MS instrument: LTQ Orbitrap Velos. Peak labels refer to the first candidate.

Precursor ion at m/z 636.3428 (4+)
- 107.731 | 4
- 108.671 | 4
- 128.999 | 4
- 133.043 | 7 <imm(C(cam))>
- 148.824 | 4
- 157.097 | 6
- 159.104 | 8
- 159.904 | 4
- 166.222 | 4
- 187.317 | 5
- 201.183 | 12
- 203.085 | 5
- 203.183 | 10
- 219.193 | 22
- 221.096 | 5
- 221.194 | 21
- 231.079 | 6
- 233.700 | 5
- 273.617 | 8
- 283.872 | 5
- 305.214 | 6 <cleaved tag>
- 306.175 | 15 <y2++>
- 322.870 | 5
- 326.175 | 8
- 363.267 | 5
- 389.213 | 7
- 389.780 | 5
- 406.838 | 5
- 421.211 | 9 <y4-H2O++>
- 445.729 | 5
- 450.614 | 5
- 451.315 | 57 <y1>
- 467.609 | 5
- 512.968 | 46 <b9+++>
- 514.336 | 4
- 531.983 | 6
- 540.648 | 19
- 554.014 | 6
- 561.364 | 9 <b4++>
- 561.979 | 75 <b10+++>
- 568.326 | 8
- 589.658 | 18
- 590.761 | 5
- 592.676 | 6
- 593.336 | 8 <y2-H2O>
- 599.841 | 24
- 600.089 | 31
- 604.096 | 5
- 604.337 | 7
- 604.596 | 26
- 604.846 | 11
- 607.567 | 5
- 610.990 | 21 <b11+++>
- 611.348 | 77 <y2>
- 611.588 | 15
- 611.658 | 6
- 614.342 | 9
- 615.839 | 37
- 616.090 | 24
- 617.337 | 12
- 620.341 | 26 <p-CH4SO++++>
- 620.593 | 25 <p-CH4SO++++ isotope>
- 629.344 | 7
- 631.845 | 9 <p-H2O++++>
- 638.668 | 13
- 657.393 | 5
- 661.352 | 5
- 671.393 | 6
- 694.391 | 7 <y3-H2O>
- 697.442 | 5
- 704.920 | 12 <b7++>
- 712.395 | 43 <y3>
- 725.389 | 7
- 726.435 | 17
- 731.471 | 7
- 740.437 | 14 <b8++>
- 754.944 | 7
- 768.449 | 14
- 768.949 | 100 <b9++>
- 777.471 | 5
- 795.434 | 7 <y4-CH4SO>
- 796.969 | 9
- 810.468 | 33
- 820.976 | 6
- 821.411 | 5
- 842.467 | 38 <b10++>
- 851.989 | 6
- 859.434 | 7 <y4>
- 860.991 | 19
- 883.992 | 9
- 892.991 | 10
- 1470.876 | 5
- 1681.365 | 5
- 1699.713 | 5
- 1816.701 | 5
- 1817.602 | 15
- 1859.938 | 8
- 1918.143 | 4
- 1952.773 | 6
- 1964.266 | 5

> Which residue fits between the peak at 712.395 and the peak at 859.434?
Observed difference: 147.039. Matching residue: methionine (M) with oxidation. Residue mass: 147.035.

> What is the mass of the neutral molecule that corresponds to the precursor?
From (m/z − 1.00728) × 4 we get 2541.342 Da.

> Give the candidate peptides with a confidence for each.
{"(itraq8)-K(itraq8)LRDETGAGM(ox)M(ox)TC(cam)K(itraq8)": "99%"}

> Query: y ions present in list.
y1, y2, y3 and y4.

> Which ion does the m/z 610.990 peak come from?
m/z 610.990 is b11+++: the first 11 residues (KLRDETGAGMM), charge 3+.

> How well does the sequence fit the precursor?
Expected m/z 636.3443; deviation -2.4 ppm.

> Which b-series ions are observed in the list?
b4, b7, b8, b9, b10 and b11.